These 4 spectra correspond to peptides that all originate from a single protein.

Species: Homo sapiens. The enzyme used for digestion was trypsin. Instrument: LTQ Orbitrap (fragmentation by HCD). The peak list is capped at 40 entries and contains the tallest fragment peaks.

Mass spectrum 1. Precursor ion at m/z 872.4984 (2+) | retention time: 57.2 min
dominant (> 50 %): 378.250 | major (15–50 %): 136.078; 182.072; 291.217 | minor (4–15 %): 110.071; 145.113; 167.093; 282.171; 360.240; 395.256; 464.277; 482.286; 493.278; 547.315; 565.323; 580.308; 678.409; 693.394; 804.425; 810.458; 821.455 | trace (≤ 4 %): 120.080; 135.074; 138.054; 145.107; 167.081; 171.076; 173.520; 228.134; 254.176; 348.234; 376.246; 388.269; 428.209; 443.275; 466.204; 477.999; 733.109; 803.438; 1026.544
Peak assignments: 291.217 y1 | 378.250 y2 | 493.278 y3 | 580.308 y4 | 693.394 y5 | 821.455 y6 | 282.171 b1 | 395.256 b2 | 482.286 b3 | 810.458 b6 | 360.240 y2-H2O | 803.438 y6-H2O | 804.425 y6-NH3 | 464.277 b3-H2O | 565.323 b4-H2O | 678.409 b5-H2O | 254.176 a1 | 110.071 imm. H
Plausible peptides:
1. [iTRAQ4plex]-HISTLNIQLSDSK[iTRAQ4plex] (99%)

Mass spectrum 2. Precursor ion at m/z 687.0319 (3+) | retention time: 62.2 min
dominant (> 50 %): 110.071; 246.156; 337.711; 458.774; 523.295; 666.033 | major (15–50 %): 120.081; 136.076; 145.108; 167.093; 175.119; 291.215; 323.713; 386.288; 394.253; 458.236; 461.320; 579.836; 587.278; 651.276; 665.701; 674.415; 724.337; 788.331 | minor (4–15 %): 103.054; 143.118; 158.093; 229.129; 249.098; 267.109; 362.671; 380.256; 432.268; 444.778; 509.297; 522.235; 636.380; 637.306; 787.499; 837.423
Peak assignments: 175.119 y1 | 246.156 y2 | 522.235 y4 | 651.276 y5 | 788.331 y6 | 674.415 b3 | 337.711 b3++ | 787.499 b4 | 394.253 b4++ | 458.774 b5++ | 523.295 b6++ | 579.836 b7++ | 636.380 b8++ | 158.093 y1-NH3 | 229.129 y2-NH3 | 458.236 y4-CH4SO | 587.278 y5-CH4SO | 724.337 y6-CH4SO | 837.423 y7-CH4SO | 665.701 parent-CH4SO+++ | 249.098 internal-HE-H2O | 267.109 internal-HE | 110.071 imm. H
Plausible peptides:
1. [iTRAQ4plex]-K[iTRAQ4plex]QELEEILHEM[Oxidation]EAR (99%)

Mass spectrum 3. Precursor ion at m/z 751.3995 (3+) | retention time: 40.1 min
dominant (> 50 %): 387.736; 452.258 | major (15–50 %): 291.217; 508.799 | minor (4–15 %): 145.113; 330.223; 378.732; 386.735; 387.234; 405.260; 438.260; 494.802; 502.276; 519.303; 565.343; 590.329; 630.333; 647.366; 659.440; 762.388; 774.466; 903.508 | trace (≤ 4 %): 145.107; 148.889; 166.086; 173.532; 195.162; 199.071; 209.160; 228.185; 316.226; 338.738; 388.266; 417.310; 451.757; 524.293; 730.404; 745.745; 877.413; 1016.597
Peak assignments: 291.217 y1 | 405.260 y2 | 519.303 y3 | 647.366 y4 | 762.388 y5 | 877.413 y6 | 417.310 b1 | 209.160 b1++ | 659.440 b3 | 330.223 b3++ | 774.466 b4 | 387.736 b4++ | 903.508 b5 | 452.258 b5++ | 1016.597 b6 | 508.799 b6++ | 565.343 b7++ | 502.276 y3-NH3 | 630.333 y4-NH3 | 378.732 b4-H2O++
Plausible peptides:
1. [iTRAQ4plex]-K[iTRAQ4plex]LEDEILVM[Oxidation]DDQNNK[iTRAQ4plex] (99%)

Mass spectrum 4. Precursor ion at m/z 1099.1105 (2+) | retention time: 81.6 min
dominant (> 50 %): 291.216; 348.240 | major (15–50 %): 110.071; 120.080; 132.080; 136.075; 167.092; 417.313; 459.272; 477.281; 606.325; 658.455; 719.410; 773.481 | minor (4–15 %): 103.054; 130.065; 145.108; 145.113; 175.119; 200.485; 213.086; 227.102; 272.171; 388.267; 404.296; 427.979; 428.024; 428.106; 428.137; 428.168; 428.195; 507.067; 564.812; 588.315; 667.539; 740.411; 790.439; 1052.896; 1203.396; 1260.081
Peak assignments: 291.216 y1 | 348.240 y2 | 477.281 y3 | 606.325 y4 | 719.410 y5 | 417.313 b1 | 658.455 b3 | 773.481 b4 | 459.272 y3-H2O | 588.315 y4-H2O | 120.080 imm. F
Plausible peptides:
1. [iTRAQ4plex]-K[iTRAQ4plex]LQDFASTVEALEEGK[iTRAQ4plex] (99%)

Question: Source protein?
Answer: Myosin-11 (MYH11, P35749).